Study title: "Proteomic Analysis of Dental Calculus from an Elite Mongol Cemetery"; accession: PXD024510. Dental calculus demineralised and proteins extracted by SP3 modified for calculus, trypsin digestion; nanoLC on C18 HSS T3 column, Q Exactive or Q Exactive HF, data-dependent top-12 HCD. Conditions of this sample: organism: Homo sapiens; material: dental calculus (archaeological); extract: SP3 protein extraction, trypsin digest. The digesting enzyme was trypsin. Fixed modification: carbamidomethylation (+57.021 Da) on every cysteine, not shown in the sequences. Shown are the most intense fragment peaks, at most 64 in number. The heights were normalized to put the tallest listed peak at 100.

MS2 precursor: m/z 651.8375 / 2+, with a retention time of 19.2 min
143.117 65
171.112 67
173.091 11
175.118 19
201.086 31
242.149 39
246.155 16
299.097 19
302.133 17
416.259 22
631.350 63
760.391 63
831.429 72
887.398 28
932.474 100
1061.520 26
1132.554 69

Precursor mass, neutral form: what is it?
The calculation (m/z − 1.00728) × 2 returns 1301.660 Da.

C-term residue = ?
Arginine (R).

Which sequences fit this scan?
- AVAETAESQGLAR | 99%

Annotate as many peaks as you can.
* 143.117 = a2
* 171.112 = b2
* 173.091 = internal TA
* 175.118 = y1
* 201.086 = internal AE
* 242.149 = b3
* 246.155 = y2
* 302.133 = internal AET
* 416.259 = y4
* 631.350 = y6
* 760.391 = y7
* 831.429 = y8
* 887.398 = b9
* 932.474 = y9
* 1061.520 = y10
* 1132.554 = y11

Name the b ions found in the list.
b2, b3 and b9.